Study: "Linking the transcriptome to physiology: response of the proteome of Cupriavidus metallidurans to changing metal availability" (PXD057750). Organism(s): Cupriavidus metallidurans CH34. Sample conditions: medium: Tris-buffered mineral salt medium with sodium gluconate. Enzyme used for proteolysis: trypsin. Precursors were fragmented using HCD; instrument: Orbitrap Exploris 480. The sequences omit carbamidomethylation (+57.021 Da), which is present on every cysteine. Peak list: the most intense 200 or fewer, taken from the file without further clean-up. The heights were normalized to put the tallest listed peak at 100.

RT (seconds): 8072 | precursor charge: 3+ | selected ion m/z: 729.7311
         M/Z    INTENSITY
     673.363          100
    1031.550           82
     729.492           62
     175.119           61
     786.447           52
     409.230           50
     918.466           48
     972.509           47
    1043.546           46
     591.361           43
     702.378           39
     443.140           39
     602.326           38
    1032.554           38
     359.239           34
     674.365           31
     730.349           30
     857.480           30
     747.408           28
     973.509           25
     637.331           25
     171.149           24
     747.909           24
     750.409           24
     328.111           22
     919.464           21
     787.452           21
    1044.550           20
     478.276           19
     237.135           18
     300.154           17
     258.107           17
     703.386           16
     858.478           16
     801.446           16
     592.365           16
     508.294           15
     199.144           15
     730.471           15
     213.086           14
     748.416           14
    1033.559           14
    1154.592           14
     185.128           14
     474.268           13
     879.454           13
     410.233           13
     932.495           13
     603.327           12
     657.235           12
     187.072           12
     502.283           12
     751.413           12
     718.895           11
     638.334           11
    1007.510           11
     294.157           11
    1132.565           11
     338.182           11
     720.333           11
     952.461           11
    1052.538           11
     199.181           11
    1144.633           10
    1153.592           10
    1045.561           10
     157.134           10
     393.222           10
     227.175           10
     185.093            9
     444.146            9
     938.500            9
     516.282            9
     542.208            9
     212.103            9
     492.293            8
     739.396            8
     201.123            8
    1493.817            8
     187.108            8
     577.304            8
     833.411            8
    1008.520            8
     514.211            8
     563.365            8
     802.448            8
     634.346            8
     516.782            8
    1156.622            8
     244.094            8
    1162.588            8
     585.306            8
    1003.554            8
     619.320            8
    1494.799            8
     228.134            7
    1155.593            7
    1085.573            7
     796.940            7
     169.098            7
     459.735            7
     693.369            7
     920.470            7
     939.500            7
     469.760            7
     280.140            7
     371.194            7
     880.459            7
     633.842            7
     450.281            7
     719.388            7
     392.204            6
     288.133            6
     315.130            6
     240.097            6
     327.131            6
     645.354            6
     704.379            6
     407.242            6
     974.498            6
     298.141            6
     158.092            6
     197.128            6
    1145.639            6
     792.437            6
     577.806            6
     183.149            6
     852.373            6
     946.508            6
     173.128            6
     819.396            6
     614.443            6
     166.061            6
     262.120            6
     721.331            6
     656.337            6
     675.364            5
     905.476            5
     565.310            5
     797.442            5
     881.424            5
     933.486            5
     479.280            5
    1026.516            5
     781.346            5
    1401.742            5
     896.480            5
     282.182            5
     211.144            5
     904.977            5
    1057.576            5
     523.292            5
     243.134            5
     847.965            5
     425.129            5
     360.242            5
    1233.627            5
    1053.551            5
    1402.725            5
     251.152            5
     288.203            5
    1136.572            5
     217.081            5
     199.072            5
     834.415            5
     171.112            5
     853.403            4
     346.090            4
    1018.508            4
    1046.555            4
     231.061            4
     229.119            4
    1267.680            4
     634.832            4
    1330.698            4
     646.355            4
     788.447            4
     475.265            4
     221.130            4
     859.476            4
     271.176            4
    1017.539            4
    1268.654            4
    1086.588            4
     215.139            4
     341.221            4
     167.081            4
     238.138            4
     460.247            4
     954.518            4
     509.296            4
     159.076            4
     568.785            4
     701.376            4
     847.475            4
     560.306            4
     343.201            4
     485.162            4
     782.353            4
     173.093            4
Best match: VVAAHLPDDLLADALAQDAIR (prob. 99%)
Monoisotopic mass: 2186.1695 Da
Mass error: +0.9 ppm
Neutral mass: 2186.171 Da
Stretches of unproven order: P7-D9
Fragment ions:
ion	m/z
y1	175.119
y2	288.203
y3	359.239
y4	474.268
y5	602.326
y6	673.363
y7	786.447
y8	857.480
y9	972.509
y10	1043.546
y11	1156.622
b2	199.144
b4	341.221
b5	478.276
b6	591.361
b9	918.466
b9^2+	459.735
b10	1031.550
b10^2+	516.282
b11	1144.633
b13	1330.698
b14	1401.742
b14^2+	701.376
y1-NH3	158.092
y2-NH3	271.176
y6-NH3	656.337
y10-NH3	1026.516
b8-H2O^2+	393.222
a2	171.149
a5	450.281
a6	563.365
a10	1003.554
internal-LA-CO	157.134
internal-AD-CO	159.076
internal-VA	171.112
internal-LP-CO	183.149
internal-PD-CO	185.093
internal-LA	185.128
internal-AD	187.072
internal-LL-CO	199.181
internal-DL-CO	201.123
internal-LP	211.144
internal-PD	213.086
internal-LL	227.175
internal-DL	229.119
internal-DD	231.061
internal-QD	244.094
internal-HL	251.152
internal-ADA	258.107
internal-AAH	280.140
internal-LAD	300.154
internal-AQD	315.130
internal-PDD	328.111
internal-LADA	371.194
y3 iso1	360.242
b5 iso1	479.280
b10^2+ iso1	516.782
b6 iso1	592.365
y5 iso1	603.327
y6 iso1	674.365
y6 iso2	675.364
y7 iso1	787.452
y8 iso1	858.478
y8 iso2	859.476
b9 iso1	919.464
b9 iso2	920.470
y9 iso1	973.509
b10 iso1	1032.554
b10 iso2	1033.559
y10 iso1	1044.550
y10 iso2	1045.561
y10 iso3	1046.555
b11 iso1	1145.639